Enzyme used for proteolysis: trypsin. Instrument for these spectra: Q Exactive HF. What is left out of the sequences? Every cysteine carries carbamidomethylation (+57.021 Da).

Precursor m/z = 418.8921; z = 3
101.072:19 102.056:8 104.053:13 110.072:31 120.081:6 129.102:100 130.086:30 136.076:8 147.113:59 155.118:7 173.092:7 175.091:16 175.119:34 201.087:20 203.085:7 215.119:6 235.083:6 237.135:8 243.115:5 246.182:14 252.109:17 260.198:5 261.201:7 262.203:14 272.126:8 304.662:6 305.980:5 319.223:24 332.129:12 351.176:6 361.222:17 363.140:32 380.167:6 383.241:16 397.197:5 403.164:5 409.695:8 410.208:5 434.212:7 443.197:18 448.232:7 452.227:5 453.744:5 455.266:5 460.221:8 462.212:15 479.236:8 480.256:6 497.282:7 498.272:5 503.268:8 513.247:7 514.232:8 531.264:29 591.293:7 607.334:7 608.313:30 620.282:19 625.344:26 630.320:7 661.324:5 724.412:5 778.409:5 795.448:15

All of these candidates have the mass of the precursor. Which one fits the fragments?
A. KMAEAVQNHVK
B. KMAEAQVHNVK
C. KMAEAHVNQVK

The answer is A. Matches (b and y ions) = 11 for A, 9 for B and 7 for C.

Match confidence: 0.99
Fragment assignments:
147.113,y1
246.182,y2
383.241,y3
497.282,y4
625.344,y5
724.412,y6
795.448,y7
498.272,y9 2+
460.221,b4
531.264,b5
630.320,b6
129.102,y1-H2O
130.086,y1-NH3
480.256,y4-NH3
608.313,y5-NH3
304.662,y5-NH3 2+
453.744,y8-H2O 2+
243.115,b2-NH3
443.197,b4-NH3
513.247,b5-H2O
514.232,b5-NH3
503.268,a5
173.092,int(AE-CO)
175.091,int(MA-CO)
201.087,int(AE)
203.085,int(MA)
237.135,int(HV)
252.109,int(NH)
272.126,int(AEA)
332.129,int(MAE)
351.176,int(NHV)
380.167,int(QNH)
403.164,int(MAEA)
479.236,int(VQNH)
101.072,Imm-Q
102.056,Imm-E
104.053,Imm-M
110.072,Imm-H